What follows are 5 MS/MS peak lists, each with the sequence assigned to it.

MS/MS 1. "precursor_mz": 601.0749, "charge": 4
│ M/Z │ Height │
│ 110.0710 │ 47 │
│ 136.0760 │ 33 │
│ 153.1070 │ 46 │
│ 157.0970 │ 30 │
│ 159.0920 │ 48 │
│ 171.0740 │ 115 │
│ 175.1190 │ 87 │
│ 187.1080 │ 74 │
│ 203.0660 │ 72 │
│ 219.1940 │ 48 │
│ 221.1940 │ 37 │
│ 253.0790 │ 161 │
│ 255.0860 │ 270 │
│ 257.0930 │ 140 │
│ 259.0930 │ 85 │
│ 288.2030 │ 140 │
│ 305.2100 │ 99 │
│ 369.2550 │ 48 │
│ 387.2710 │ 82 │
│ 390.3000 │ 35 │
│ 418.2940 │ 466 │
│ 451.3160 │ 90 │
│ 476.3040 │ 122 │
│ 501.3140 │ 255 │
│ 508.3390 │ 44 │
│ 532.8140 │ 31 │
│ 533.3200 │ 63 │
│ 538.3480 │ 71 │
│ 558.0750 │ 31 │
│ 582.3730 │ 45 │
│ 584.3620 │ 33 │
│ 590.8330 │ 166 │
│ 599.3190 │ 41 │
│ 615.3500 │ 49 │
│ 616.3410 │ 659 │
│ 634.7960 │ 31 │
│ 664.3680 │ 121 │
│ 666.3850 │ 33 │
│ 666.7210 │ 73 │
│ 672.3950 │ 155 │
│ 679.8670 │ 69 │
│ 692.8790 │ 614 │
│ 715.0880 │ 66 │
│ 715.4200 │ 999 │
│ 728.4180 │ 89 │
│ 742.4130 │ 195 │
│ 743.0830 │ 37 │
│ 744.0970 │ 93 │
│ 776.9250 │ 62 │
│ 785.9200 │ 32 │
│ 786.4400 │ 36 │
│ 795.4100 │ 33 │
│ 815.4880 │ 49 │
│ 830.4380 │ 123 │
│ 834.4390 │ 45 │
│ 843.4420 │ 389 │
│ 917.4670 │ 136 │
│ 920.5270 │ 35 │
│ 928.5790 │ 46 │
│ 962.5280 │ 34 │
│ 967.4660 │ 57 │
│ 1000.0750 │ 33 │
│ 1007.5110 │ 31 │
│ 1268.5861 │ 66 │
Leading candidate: [+304.2054]-LPSVNIHDFGVSDVDNVLR as its M+1 isotope
Confidence: confident
Labelled peaks: immonium H at 110.0710, internal GV at 157.0970, y1 at 175.1190, internal SV at 187.1080, internal SD at 203.0660, y2 at 288.2030, intact tag at 305.2100, y3 at 387.2710, a1 at 390.3000, b1 at 418.2940, y4 at 501.3140, b7 2+ at 533.3200, b8 2+ at 590.8330, y5-NH3 at 599.3190, y5 at 616.3410, b9 2+ at 664.3680, b10 2+ at 692.8790, b11 2+ at 742.4130, b12-H2O 2+ at 776.9250, b5 at 815.4880, y7 at 830.4380, b13-H2O 2+ at 834.4390, b13 2+ at 843.4420, y8 at 917.4670, b6 at 928.5790, b16 2+ at 1007.5110

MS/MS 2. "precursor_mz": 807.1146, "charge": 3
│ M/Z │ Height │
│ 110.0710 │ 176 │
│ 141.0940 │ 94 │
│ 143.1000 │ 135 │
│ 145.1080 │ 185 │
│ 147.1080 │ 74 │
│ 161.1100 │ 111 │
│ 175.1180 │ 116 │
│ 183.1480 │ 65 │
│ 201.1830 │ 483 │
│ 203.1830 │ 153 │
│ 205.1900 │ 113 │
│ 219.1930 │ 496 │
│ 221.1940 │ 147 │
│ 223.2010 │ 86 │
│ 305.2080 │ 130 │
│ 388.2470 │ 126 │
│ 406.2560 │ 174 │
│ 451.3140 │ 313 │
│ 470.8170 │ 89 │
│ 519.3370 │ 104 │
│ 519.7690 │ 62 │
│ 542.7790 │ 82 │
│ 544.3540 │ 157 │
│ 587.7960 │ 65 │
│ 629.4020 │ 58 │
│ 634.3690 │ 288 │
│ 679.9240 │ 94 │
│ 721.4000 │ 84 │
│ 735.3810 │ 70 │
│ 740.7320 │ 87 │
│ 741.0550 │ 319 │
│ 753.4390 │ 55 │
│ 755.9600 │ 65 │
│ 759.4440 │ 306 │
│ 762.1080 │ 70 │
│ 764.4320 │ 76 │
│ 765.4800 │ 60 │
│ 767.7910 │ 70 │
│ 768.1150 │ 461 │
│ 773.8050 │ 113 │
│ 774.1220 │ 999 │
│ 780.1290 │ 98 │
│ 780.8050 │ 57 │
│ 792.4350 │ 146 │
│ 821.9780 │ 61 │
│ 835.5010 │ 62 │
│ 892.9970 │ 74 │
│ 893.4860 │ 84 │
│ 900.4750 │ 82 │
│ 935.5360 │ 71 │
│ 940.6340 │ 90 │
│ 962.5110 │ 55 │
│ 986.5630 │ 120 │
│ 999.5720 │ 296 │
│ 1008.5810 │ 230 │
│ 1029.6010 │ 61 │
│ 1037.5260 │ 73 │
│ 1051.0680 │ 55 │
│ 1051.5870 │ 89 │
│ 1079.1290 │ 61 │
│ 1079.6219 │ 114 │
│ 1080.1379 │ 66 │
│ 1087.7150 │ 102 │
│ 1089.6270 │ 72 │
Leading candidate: [+304.2054]-TLDSATS[+79.9663]TGIFGK[+304.2054]K[+304.2054] as its M+1 isotope
Confidence: probable
Other possibilities: [+304.2054]-TLDSATST[+79.9663]GIFGK[+304.2054]K[+304.2054] as its M+1 isotope - unlikely
Labelled peaks, taking the likeliest candidate: intact tag at 305.2080, b1 at 406.2560, y1 at 451.3140, y3 2+ at 470.8170, b2 at 519.3370, y4 2+ at 544.3540, y6 2+ at 629.4020, b3 at 634.3690, y7 2+ at 679.9240, b4 at 721.4000, parent-H3PO4 3+ at 774.1220, b5 at 792.4350, y11 2+ at 892.9970, b6 at 893.4860, b13-H3PO4 2+ at 935.5360, y3 at 940.6340, b7-H3PO4 at 962.5110, y4 at 1087.7150

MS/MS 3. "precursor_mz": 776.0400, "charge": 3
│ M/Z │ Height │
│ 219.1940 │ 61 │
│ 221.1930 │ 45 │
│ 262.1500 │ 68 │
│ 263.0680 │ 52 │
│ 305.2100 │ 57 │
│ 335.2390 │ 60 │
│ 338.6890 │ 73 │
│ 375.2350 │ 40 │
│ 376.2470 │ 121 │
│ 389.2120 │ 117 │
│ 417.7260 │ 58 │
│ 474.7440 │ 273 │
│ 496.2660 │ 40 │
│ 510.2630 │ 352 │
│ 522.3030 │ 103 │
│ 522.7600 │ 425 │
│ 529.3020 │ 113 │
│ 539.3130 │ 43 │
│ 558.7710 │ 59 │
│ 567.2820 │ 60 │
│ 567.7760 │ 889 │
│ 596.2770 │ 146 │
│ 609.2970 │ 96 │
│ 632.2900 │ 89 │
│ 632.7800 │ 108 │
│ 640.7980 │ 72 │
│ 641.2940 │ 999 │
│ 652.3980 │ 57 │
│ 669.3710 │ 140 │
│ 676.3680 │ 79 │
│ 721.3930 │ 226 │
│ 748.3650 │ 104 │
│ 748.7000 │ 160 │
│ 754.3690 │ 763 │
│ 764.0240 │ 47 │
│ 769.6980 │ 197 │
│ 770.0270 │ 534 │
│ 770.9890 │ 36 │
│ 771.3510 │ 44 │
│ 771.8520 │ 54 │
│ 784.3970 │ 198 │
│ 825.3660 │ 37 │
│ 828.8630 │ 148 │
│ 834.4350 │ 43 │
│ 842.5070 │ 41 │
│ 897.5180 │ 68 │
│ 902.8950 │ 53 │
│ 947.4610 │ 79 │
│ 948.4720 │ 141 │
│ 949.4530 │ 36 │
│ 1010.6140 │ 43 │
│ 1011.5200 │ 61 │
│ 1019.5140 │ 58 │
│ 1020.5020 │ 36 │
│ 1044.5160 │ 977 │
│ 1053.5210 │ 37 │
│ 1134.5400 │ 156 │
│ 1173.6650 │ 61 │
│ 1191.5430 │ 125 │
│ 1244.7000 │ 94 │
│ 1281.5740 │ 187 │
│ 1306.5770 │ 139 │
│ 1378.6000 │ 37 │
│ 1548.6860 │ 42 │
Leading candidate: [+304.2054]-SHFTGNADM[+15.9949]PYDFFLSR as its M+1 isotope
Confidence: confident
Labelled peaks: y2 at 262.1500, internal DM[+15.9949] at 263.0680, intact tag at 305.2100, b3 2+ at 338.6890, y3 at 375.2350, b4 2+ at 389.2120, b5 2+ at 417.7260, b6 2+ at 474.7440, b7 2+ at 510.2630, y4 at 522.3030, y8 2+ at 522.7600, b2 at 529.3020, b8-H2O 2+ at 558.7710, b8 2+ at 567.7760, y9 2+ at 596.2770, b9-H2O 2+ at 632.2900, b9-NH3 2+ at 632.7800, b9 2+ at 641.2940, y5 at 669.3710, b3 at 676.3680, parent-CH4SO 3+ at 754.3690, parent-H2O 3+ at 769.6980, parent-NH3 3+ at 770.0270, b11 2+ at 771.3510, b11 2+ isotope at 771.8520, y6 at 784.3970, y14 2+ at 825.3660, b12 2+ at 828.8630, b5 at 834.4350, y7 at 947.4610, b6 at 948.4720, b7 at 1019.5140, y8 at 1044.5160, b8 at 1134.5400, y9 at 1191.5430, b9 at 1281.5740, y10 at 1306.5770, y13 at 1548.6860

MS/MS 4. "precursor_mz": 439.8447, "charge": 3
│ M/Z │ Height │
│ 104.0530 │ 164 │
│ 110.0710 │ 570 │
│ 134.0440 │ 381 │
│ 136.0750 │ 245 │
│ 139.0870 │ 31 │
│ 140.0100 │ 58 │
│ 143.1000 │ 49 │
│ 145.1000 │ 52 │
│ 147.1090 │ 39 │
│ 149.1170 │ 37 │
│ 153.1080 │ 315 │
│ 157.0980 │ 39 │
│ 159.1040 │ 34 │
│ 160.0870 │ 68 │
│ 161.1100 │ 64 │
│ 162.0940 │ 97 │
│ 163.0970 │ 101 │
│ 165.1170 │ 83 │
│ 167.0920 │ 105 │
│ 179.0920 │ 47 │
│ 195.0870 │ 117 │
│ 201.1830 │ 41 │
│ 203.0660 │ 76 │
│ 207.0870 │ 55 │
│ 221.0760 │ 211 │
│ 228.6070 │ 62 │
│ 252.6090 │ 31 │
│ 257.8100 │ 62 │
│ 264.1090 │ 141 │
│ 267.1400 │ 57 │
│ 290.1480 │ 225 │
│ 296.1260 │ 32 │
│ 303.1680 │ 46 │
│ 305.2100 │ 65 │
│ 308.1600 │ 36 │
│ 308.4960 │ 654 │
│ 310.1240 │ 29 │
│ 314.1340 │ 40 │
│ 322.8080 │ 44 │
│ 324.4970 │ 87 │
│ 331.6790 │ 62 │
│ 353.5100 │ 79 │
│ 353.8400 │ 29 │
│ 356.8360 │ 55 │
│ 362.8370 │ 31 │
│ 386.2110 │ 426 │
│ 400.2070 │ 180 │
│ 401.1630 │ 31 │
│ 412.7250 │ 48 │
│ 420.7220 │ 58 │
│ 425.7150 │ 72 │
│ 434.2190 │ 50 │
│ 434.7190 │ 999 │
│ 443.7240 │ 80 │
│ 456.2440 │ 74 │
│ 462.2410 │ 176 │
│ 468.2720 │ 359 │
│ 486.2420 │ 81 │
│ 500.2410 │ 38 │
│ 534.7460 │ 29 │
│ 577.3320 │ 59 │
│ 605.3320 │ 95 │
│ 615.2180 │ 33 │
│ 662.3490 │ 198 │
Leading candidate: [+304.2054]-YHGHS[+79.9663]MSD
Confidence: confident
Labelled peaks: immonium M at 104.0530, immonium H at 110.0710, y1 at 134.0440, immonium Y at 136.0750, internal HG-CO at 167.0920, internal HG at 195.0870, y2-H2O at 203.0660, y2 at 221.0760, b2 2+ at 303.1680, intact tag at 305.2100, b3 2+ at 331.6790, b4 2+ at 400.2070, b5-H3PO4 2+ at 434.7190, b1 at 468.2720, b6-H3PO4 2+ at 500.2410, a2 at 577.3320, b2 at 605.3320, y6-H3PO4 at 615.2180, b3 at 662.3490

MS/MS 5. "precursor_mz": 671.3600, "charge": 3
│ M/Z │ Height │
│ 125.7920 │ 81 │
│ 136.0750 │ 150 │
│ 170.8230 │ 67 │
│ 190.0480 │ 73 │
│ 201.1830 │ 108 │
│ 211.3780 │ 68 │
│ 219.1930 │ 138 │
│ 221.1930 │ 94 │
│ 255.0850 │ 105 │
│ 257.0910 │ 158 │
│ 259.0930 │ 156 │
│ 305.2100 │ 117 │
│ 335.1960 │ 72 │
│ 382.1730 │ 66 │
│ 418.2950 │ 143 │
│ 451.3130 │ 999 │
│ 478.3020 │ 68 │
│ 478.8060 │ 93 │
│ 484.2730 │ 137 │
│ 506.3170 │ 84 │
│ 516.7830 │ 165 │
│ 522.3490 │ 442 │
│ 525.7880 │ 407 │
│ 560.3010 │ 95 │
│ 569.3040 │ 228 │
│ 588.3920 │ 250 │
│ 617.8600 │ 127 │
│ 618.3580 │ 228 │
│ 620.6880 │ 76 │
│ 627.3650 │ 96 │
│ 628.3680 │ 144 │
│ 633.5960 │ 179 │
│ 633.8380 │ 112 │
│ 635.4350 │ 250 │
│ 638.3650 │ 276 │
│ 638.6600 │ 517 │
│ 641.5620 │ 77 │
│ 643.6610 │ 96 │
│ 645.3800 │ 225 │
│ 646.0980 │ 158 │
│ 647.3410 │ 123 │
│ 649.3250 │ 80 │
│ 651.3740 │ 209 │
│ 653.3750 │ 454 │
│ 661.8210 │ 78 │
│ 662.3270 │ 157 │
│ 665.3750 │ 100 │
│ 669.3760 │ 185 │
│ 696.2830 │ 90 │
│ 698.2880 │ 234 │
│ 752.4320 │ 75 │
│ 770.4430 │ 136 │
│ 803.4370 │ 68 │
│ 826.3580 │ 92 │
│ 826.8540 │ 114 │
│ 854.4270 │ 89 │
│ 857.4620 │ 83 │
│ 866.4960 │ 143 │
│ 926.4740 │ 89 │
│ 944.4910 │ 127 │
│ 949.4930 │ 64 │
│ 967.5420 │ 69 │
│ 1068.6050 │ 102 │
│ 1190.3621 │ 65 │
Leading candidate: [+304.2054]-LGIYDTTSSTW[+31.9898]K[+304.2054]
Confidence: probable
Labelled peaks: immonium Y at 136.0750, intact tag at 305.2100, y2 2+ at 335.1960, b1 at 418.2950, y1 at 451.3130, b3 at 588.3920, y2-H2O at 651.3740, y2 at 669.3760, y3-H2O at 752.4320, y3 at 770.4430, y4 at 857.4620, b5 at 866.4960, y5-H2O at 926.4740, y5 at 944.4910, b6 at 967.5420, b7 at 1068.6050

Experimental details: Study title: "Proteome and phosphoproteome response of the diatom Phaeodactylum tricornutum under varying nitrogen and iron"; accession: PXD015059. The sample was taken from Phaeodactylum tricornutum. Proteolytic enzyme: trypsin. Note that the instrument was LTQ Orbitrap Velos.